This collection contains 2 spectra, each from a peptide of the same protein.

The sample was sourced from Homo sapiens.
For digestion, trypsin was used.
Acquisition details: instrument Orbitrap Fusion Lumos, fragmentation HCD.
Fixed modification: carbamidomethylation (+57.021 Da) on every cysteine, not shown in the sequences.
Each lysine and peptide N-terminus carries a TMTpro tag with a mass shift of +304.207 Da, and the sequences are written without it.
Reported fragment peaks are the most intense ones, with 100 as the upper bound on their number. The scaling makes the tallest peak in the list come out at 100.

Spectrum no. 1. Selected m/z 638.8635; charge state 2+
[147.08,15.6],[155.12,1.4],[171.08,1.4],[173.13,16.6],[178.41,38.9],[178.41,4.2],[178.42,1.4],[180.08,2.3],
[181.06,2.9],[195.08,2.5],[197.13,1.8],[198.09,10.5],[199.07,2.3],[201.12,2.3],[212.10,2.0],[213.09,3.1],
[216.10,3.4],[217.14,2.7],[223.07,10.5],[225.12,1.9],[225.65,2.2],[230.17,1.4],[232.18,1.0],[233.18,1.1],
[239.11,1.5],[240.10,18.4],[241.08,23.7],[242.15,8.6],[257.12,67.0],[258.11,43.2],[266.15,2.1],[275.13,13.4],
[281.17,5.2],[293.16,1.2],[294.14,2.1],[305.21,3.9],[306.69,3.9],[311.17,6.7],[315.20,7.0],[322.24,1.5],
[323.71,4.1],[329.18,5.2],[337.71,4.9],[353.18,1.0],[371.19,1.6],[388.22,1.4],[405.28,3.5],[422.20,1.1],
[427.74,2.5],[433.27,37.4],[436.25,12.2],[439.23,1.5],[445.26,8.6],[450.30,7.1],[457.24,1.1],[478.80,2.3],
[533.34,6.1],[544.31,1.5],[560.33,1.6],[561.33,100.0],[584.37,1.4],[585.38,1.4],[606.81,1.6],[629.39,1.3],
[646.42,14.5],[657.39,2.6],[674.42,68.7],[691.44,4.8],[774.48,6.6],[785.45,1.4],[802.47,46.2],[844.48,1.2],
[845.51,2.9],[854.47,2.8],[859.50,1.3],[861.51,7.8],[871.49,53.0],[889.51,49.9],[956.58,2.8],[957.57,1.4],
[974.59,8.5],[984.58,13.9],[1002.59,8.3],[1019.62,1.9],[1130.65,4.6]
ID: QQIQSIQQ 99%
Assignments: 147.08 is y(1), 173.13 is SI-CO internal, 198.09 is QS-H2O internal, 201.12 is SI internal, 216.10 is QS internal, 242.15 is QI internal, 257.12 is y(2)-H2O, 258.11 is y(2)-NH3, 275.13 is y(2), 305.21 is intact tag, 311.17 is IQS-H2O internal, 329.18 is IQS internal, 371.19 is y(3)-NH3, 388.22 is y(3), 405.28 is a(1), 433.27 is b(1), 457.24 is y(4)-H2O, 533.34 is a(2), 544.31 is b(2)-NH3, 561.33 is b(2), 646.42 is a(3), 657.39 is b(3)-NH3, 674.42 is b(3), 774.48 is a(4), 785.45 is b(4)-NH3, 802.47 is b(4), 861.51 is a(5), 871.49 is b(5)-H2O, 889.51 is b(5), 974.59 is a(6), 984.58 is b(6)-H2O, 1002.59 is b(6), 1130.65 is b(7)

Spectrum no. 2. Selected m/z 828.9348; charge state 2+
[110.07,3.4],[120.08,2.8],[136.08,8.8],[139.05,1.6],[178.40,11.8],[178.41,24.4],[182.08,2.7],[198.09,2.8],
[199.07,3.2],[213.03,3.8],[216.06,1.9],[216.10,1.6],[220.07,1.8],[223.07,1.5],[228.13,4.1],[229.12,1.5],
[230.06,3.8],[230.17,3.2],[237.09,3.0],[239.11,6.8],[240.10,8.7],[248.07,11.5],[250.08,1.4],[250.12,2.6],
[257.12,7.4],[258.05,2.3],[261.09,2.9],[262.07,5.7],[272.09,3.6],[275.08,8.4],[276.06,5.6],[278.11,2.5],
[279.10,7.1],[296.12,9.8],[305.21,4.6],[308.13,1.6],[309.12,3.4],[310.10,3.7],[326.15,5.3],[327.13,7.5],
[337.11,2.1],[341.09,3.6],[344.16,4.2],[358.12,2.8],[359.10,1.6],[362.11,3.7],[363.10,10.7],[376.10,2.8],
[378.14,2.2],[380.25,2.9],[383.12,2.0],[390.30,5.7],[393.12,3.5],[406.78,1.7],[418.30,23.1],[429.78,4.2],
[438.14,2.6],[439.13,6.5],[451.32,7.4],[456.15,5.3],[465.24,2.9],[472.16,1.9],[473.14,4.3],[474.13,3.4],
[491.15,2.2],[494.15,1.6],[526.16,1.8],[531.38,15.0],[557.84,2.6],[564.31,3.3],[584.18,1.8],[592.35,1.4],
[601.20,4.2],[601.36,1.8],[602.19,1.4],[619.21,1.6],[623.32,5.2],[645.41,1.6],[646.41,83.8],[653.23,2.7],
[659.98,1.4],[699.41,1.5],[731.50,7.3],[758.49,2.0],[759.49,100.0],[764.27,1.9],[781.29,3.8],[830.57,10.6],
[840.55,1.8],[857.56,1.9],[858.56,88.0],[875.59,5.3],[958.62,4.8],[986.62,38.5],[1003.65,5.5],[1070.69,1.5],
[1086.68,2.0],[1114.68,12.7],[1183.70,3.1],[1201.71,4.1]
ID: LLDLVQQSCNY 99%
Assignments: 136.08 is immonium Y, 182.08 is y(1), 198.09 is QS-H2O internal, 216.10 is QS internal, 220.07 is SC-CO internal, 228.13 is VQ internal, 229.12 is LD internal, 230.06 is SC-H2O internal, 248.07 is SC internal, 257.12 is QQ internal, 275.08 is CN internal, 278.11 is y(2)-H2O, 279.10 is y(2)-NH3, 296.12 is y(2), 305.21 is intact tag, 326.15 is QQS-H2O internal, 344.16 is QQS internal, 362.11 is SCN internal, 390.30 is a(1), 418.30 is b(1), 438.14 is y(3)-H2O, 439.13 is y(3)-NH3, 456.15 is y(3), 526.16 is y(4)-NH3, 531.38 is b(2), 646.41 is b(3), 653.23 is y(5)-H2O, 731.50 is a(4), 759.49 is b(4), 781.29 is y(6)-H2O, 830.57 is a(5), 840.55 is b(5)-H2O, 858.56 is b(5), 958.62 is a(6), 986.62 is b(6), 1086.68 is a(7), 1114.68 is b(7), 1183.70 is b(8)-H2O, 1201.71 is b(8)

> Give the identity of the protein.
NHP2-like protein 1 (SNU13, P55769).

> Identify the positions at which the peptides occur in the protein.
LLDLVQQSCNY (22-32), QQIQSIQQ (114-121).

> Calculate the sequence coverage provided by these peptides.
Residues covered: 19; residues in the protein: 128; coverage: 15%.